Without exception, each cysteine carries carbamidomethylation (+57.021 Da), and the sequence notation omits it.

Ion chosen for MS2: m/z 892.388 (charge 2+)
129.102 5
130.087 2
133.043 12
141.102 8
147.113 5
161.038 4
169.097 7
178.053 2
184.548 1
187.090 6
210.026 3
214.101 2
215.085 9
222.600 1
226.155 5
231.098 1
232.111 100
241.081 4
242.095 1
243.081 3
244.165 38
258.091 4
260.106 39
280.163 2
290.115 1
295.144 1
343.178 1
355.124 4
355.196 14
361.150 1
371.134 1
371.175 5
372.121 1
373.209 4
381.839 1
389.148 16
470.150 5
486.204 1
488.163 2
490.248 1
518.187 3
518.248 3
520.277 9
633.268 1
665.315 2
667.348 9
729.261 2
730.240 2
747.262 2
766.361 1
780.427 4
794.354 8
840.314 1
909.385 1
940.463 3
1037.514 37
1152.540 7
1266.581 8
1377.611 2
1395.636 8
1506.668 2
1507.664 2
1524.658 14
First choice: CVEENDPCIFFEPK (99%)
Mods: only the fixed ones | Calculated mass: 1782.7593 Da | Matched intensity: 84% | Bond coverage: 12 of 13 | Precursor neutral mass: 1782.761 Da | Residues whose order the peaks leave open: C1-V2
Matched peaks:
y_1-H2O+ 129.102
y_1-NH3+ 130.087
a_1+ 133.043
y_1+ 147.113
y_2-H2O+ 226.155
a_2+ 232.111
b_2-H2O+ 242.095
y_2+ 244.165
internal PC 258.091
b_2+ 260.106
internal FF 295.144
y_3-H2O+ 355.196
a_3+ 361.150
b_3-H2O+ 371.134
internal PCI 371.175
y_3+ 373.209
b_3+ 389.148
internal DPCI 486.204
internal EEND 488.163
b_4+ 518.187
internal PCIF 518.248
y_4+ 520.277
internal PCIFF 665.315
y_5+ 667.348
b_6-NH3+ 730.240
b_6+ 747.262
y_6+ 780.427
internal PCIFFE 794.354
y_7+ 940.463
y_8+ 1037.514
y_9+ 1152.540
y_10+ 1266.581
y_11-H2O+ 1377.611
y_11+ 1395.636
y_12-H2O+ 1506.668
y_12-H2O+ isotope 1507.664
y_12+ 1524.658

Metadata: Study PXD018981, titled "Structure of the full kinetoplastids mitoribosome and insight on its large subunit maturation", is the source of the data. Species in the dataset: Leishmania tarentolae and Trypanosoma cruzi cruzi. Measurements were performed with Q Exactive as the instrument.